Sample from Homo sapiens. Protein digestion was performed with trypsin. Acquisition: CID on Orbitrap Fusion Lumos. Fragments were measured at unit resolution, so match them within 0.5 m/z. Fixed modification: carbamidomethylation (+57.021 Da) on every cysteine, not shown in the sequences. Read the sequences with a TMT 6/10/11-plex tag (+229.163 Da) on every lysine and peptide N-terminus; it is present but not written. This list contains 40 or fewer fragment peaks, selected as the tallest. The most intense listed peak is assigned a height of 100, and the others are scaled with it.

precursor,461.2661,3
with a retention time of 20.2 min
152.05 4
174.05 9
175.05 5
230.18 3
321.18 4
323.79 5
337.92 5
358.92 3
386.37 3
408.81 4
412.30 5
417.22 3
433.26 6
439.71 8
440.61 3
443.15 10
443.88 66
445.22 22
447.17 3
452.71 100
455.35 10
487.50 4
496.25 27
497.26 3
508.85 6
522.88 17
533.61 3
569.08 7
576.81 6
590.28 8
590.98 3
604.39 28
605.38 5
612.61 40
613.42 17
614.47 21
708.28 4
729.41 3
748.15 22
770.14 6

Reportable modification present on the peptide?
No, there is none to report.

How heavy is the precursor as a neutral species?
Computed: 1380.776 Da. Method: (m/z − 1.00728) × 3.

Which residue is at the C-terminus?
Arginine (R).

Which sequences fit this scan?
1. SKPDSAYR [99%]

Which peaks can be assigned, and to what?
496.25 y4 | 708.28 y6 | 386.37 b3²⁺ | 443.88 b4²⁺ | 487.50 b5²⁺ | 522.88 b6²⁺ | 604.39 b7²⁺ | 321.18 y2-NH3 | 455.35 precursor-H2O³⁺ | 497.26 y4 M+1

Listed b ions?
b3, b4, b5, b6 and b7.

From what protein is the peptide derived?
Fatty acid CoA ligase Acsl3 (ACSL3, O95573), residues 62 to 69.

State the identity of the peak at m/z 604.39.
m/z 604.39 is labelled b7²⁺, which refers to the first 7 residues (SKPDSAY), charge 2+.